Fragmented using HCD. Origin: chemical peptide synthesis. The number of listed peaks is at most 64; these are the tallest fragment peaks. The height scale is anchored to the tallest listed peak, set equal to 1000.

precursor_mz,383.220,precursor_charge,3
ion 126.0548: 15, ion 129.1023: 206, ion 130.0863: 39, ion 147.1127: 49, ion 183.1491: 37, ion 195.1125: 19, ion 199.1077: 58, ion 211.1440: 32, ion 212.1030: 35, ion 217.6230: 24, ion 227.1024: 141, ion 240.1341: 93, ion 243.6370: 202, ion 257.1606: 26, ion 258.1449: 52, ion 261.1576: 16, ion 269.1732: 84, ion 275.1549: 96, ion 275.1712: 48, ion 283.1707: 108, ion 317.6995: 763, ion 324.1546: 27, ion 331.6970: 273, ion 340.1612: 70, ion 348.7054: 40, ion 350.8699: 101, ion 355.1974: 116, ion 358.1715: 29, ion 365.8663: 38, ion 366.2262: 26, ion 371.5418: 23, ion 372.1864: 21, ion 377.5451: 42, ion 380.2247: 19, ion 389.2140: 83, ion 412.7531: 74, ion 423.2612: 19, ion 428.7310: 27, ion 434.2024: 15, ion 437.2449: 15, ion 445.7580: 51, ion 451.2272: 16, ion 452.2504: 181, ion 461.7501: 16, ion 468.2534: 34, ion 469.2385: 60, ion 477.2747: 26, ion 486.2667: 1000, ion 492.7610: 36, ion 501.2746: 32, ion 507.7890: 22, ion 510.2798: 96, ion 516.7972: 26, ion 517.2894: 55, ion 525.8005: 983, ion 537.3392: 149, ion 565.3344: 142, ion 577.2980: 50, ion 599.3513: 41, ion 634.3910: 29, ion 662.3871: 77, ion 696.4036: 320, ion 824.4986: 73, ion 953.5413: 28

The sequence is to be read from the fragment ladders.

The precursor ion (m/z 383.220, charge 3+) has a neutral mass of 1146.638 Da.

y series read C-terminus first; origin at water plus a proton (19.018):
y1 147.1127: +128.0949 = K
y2 275.1712: +128.0585 = Q
y3 389.2140: +114.0428 = N
y4 486.2667: +97.0527 = P
y5 599.3513: +113.0846 = L/I
y6 696.4036: +97.0523 = P
y7 824.4986: +128.0950 = K
y8 953.5413: +129.0427 = E
Final y -> MH+: 194.10 = a gap consistent with P + P

b ladder, starting at 1.007 for a proton, read from the N-terminus:
b2 195.1125: +194.1052 = a gap consistent with P + P
b3 324.1546: +129.0421 = E
b4 452.2504: +128.0958 = K
b6 662.3871: +210.1367 = tentatively L/I + P, order unknown

From these steps alone: <194.1052>EKPLPNQK. L stands for leucine or isoleucine, which have the same mass.

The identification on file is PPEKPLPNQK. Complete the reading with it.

- PP: calculated 194.106, observed 194.1052
Its calculated mass is 1146.640 Da, and the precursor gives 1146.638.

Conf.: very high, 99%
Peak labels: 147.11 y1 | 275.17 y2 | 389.21 y3 | 486.27 y4 | 243.64 y4²⁺ | 599.35 y5 | 696.40 y6 | 348.71 y6²⁺ | 824.50 y7 | 412.75 y7²⁺ | 953.54 y8 | 477.27 y8²⁺ | 525.80 y9²⁺ | 350.87 y9³⁺ | 195.11 b2 | 324.15 b3 | 452.25 b4 | 275.15 b5²⁺ | 662.39 b6 | 331.70 b6²⁺ | 380.22 b7²⁺ | 437.24 b8²⁺ | 501.27 b9²⁺ | 129.10 y1-H2O | 130.09 y1-NH3 | 257.16 y2-H2O | 258.14 y2-NH3 | 372.19 y3-NH3 | 468.25 y4-H2O | 469.24 y4-NH3 | 516.80 y9-H2O²⁺ | 517.29 y9-NH3²⁺ | 217.62 b4-H2O²⁺ | 428.73 b8-NH3²⁺ | 492.76 b9-NH3²⁺ | 634.39 a6 | 377.55 parent-NH3³⁺ | 183.15 internal-PL-CO | 199.11 internal-PE-CO | 211.14 internal-PL | 212.10 internal-PN | 227.10 internal-PE | 340.16 internal-PNQ | 355.20 internal-PEK | 565.33 internal-PEKPL